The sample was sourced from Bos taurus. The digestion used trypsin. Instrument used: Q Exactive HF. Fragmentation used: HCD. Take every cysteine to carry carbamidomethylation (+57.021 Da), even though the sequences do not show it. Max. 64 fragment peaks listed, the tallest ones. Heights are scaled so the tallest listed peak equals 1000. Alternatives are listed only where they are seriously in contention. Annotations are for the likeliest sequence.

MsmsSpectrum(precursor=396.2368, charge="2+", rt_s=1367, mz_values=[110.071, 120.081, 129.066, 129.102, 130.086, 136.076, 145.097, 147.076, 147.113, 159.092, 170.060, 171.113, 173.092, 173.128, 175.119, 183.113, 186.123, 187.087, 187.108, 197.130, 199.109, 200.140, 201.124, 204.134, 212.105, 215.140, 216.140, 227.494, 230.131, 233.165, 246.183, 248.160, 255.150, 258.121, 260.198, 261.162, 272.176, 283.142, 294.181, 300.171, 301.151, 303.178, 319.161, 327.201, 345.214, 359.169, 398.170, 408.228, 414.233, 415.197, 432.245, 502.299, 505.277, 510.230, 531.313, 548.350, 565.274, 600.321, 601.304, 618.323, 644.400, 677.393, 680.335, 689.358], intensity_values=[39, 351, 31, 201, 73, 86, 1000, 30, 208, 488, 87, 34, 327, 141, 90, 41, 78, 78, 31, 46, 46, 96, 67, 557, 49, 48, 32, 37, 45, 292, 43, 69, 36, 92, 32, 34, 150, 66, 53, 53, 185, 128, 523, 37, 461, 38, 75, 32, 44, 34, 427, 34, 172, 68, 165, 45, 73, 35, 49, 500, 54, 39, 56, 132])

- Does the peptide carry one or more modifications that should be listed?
  No modifications to list.

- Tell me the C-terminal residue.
  The residue is lysine (K).

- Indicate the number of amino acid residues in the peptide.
  7 residues in total.

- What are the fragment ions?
  * 147.113 = y1 +K
* 248.160 = y2 +T
* 345.214 = y3 +P
* 531.313 = y5 +SV
* 644.400 = y6 +I
* 261.162 = b2 +FI
* 129.102 = y1-H2O
* 130.086 = y1-NH3
* 327.201 = y3-H2O
* 233.165 = a2
* 120.081 = imm(F)

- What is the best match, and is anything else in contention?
  FISVPTK
P(correct): 85%
Lower-ranked matches: FIVSPTK - 10%
These differ by one swap of neighbours.

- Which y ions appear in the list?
  y1, y2, y3, y5 and y6.

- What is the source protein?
  Procollagen galactosyltransferase 1 (COLGALT1, A5PK45), residues 328 to 334.

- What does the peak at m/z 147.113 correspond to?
  m/z 147.113 = y1; the last residue (K), charge 1+.

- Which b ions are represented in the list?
  b2.